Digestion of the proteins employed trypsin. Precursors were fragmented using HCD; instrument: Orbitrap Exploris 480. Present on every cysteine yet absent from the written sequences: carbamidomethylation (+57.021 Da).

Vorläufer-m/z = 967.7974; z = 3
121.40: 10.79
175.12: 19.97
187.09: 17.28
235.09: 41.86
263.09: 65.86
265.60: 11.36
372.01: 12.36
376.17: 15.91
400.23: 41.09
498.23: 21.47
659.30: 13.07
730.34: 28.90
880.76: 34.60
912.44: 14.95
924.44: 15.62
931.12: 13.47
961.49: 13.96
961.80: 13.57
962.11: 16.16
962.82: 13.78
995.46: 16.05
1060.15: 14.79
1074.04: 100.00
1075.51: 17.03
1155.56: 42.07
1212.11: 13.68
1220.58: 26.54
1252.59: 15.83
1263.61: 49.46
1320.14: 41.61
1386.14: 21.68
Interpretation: MMLSEYPEVRPLFNQAHQASGDQPR (0.90)
Modifications: none
Intensity explained: 65%
Bonds covered: 8 of 24
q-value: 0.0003
Order not fixed by the main ion series: S4-E5, P7-A16, H17-Q18, A19-D22, Q23-P24
Ion assignments:
1074.04 y19^2+
263.09 b2
1263.61 y22^2+
1155.56 y20^2+
235.09 a2
1320.14 y23^2+
400.23 y3
730.34 y7
498.23 y9^2+
175.12 y1
962.11 parent-17^3+
995.46 y9
376.17 b3
961.80 parent-18^3+